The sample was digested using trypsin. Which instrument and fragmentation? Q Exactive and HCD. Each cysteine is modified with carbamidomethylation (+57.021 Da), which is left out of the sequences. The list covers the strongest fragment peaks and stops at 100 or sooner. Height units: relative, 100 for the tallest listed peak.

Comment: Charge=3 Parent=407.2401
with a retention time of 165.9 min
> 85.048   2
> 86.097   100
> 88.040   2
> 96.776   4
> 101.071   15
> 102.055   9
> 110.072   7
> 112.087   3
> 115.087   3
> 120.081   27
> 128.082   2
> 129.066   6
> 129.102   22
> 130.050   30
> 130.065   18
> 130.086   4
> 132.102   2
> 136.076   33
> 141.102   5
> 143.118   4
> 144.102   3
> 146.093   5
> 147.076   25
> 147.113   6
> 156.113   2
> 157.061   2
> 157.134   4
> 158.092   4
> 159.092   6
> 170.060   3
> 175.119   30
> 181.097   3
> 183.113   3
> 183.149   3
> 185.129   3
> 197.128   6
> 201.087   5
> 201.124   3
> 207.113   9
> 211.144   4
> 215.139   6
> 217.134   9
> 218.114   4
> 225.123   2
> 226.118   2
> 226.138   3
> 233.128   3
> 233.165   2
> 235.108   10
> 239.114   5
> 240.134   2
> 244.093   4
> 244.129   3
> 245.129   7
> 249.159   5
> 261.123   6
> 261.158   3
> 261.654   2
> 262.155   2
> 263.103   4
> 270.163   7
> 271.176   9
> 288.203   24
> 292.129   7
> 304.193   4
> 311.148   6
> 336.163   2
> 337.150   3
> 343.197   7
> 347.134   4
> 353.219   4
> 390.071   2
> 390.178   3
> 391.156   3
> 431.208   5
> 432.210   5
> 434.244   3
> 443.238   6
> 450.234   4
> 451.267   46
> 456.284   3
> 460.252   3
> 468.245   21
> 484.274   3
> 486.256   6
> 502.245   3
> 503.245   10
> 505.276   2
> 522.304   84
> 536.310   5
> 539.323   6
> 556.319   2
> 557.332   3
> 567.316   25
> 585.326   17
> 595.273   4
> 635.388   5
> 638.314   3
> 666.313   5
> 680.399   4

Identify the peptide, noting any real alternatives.
* EIKDVLAYLR	very high, 99%

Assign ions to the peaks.
175.119 y1 +R | 288.203 y2 +L | 451.267 y3 +Y | 226.138 y3^2 | 522.304 y4 +A | 261.654 y4^2 | 635.388 y5 +L | 486.256 b4 | 585.326 b5 +V | 158.092 y1-NH3 | 271.176 y2-NH3 | 434.244 y3-NH3 | 505.276 y4-NH3 | 225.123 b2-H2O | 353.219 b3-H2O | 468.245 b4-H2O | 567.316 b5-H2O | 680.399 b6-H2O | 102.055 a1 | 215.139 a2 | 557.332 a5 | 157.134 internal LA-CO | 185.129 internal LA | 207.113 internal AY-CO | 235.108 internal AY | 244.129 internal KD | 343.197 internal KDV | 456.284 internal IKDV | 86.097 Imm-L/I | 88.040 Imm-D | 112.087 Imm-R-NH3 | 136.076 Imm-Y

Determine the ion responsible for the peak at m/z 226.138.
The peak at m/z 226.138 is the ion y3^2, which here means the last 3 residues (YLR), charge 2+.

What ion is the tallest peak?
Peak m/z 86.097 -> Imm-L/I: the immonium ion of leucine or isoleucine.

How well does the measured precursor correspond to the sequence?
Calculation gives m/z 407.2397, hence an error of +1.0 ppm.